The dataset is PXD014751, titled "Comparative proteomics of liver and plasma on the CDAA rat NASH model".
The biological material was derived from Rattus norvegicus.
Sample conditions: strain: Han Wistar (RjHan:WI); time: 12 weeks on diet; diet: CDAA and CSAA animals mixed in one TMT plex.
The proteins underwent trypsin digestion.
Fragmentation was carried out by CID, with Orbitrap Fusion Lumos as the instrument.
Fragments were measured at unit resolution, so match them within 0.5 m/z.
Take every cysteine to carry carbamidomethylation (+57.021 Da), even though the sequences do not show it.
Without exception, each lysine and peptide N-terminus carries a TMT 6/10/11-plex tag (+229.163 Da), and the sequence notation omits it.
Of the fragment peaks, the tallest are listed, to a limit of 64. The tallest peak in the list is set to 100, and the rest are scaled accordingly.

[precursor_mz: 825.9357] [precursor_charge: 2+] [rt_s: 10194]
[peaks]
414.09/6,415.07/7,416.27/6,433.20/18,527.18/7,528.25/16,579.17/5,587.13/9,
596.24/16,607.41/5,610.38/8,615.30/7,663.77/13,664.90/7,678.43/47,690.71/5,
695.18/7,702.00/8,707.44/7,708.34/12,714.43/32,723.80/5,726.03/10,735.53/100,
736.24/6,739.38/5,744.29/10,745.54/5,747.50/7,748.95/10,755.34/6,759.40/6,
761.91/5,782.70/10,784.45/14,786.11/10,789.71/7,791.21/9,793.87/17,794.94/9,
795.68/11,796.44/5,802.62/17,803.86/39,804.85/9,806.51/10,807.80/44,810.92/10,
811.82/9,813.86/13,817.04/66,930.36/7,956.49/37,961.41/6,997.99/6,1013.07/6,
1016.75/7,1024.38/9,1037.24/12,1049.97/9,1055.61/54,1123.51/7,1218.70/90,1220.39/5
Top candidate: ALSNVIEVYHNY
Match confidence: firm
Modifications: only the fixed ones | Elemental formula: C73[13C]4H116N17[15N]O22 | Calculated mass: 1649.8616 Da | Mass error: -2.9 ppm | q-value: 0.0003 | From protein: Protein S100-A8 (S100a8, P50115) | Protein positions: 8-19 | Residues the ladder does not order: A1-N4, I6-E7
Fragment ions:
433.20 → y3
596.24 → y4
695.18 → y5
615.30 → b4
714.43 → b5
956.49 → b7
1055.61 → b8
1218.70 → b9
678.43 → b10²⁺
735.53 → b11²⁺
415.07 → y3-H2O
579.17 → y4-NH3
817.04 → prec-H2O²⁺